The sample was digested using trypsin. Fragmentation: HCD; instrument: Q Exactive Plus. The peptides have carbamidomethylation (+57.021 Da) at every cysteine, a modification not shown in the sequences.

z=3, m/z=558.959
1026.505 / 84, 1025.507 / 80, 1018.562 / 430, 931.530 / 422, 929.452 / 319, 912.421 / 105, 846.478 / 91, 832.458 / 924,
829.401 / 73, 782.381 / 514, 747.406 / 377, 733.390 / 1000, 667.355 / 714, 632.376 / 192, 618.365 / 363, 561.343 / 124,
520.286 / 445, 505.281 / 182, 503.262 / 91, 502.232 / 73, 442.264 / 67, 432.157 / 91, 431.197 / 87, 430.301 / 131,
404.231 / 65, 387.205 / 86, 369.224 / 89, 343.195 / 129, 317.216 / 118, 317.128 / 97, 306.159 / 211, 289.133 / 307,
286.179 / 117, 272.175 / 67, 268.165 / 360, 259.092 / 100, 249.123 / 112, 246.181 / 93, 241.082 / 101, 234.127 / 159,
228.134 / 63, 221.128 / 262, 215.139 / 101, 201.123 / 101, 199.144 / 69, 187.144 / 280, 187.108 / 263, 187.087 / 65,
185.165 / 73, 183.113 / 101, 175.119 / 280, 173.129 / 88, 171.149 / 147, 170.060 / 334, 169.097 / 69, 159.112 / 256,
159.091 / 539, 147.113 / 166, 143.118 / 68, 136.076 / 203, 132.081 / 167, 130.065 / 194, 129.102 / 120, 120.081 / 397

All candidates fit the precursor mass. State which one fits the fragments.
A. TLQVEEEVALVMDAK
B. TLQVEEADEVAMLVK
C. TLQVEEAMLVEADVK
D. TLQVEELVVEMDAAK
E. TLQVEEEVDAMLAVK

E; TLQVEEEVDAMLAVK. b and y ions with a match: 7 for A, 6 for B, 5 for C, 4 for D and 13 for E.

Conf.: high, 99%
Fragment annotation:
* 147.113 = y1
* 246.181 = y2
* 317.216 = y3
* 159.112 = y3 2+
* 430.301 = y4
* 561.343 = y5
* 632.376 = y6
* 747.406 = y7
* 846.478 = y8
* 215.139 = b2
* 343.195 = b3
* 442.264 = b4
* 829.401 = b7
* 129.102 = y1-H2O
* 187.144 = a2